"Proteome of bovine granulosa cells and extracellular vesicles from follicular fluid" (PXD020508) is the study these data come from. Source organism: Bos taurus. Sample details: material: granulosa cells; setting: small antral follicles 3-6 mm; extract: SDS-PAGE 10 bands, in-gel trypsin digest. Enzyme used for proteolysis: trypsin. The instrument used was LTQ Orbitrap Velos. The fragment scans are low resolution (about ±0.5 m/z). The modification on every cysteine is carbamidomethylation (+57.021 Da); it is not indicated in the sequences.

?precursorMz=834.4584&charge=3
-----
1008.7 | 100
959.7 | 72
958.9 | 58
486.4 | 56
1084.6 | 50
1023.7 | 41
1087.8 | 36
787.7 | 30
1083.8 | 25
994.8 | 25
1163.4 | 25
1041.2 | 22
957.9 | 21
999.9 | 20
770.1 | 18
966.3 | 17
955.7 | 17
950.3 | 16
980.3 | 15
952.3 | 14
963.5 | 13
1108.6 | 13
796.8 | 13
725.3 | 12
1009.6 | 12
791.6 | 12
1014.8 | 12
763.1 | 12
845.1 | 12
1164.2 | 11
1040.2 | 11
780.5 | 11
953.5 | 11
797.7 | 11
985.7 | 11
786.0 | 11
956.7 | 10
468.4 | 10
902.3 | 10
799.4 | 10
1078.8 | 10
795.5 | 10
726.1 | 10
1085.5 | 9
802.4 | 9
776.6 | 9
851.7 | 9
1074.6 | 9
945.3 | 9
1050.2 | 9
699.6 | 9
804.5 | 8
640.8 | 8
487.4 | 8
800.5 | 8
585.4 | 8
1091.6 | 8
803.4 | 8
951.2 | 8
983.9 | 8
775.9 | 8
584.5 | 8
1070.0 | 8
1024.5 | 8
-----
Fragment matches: y4 486.4; y4 isotope 487.4; b10++ 584.5; y5 585.4; b11++ 640.8; y15++ 902.3; b16++ 958.9; y16++ 966.3; b17++ 1008.7; y17++ 1023.7; y18++ 1087.8; y9-NH3 1091.6; y9 1108.6
Call: (+42.01)-ATLKDQLIQNLLKEEHVPQNK [0.99]
Chemical formula: C110H185N31O35; Theoretical neutral mass: 2500.3649 Da; Precursor error: -4.6 ppm; Share of listed intensity explained: 33%; Bonds covered: 9 of 20; Residues whose order the peaks leave open: A1-L3, L7-N10, K13-H16, P18-K21